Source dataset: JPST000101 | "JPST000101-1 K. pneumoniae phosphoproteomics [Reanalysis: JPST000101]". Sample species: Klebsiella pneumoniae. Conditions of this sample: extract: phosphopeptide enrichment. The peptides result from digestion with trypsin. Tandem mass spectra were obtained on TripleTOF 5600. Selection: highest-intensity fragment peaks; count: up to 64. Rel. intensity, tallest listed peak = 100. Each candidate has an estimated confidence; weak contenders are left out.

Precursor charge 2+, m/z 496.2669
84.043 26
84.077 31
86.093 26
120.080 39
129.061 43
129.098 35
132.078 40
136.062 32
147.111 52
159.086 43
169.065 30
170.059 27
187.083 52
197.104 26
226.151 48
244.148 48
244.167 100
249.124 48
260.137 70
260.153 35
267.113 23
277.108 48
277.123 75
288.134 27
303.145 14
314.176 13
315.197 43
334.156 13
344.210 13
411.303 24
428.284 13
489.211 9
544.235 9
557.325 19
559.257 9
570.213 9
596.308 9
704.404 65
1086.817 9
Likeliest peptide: TWFELAPK - high
PTMs: none
Elemental formula: C49H70N10O12
Matched intensity: 41%
Cleavages seen: 6 of 7
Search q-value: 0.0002
Protein: Fumarate reductase subunit C (frdC, A6TH71)
Location: 86-93
Taxon: Klebsiella pneumoniae
Neutral mass: 990.519 Da
Fragment annotation: y2 at 244.17 | a2 at 260.14 | y6 at 704.40 | y1 at 147.11 | y2-18 at 226.15 | y3 at 315.20 | imm F at 120.08 | b2 at 288.13 | imm L/I at 86.09 | imm E-18 at 84.04 | y5 at 557.33 | y4 at 428.28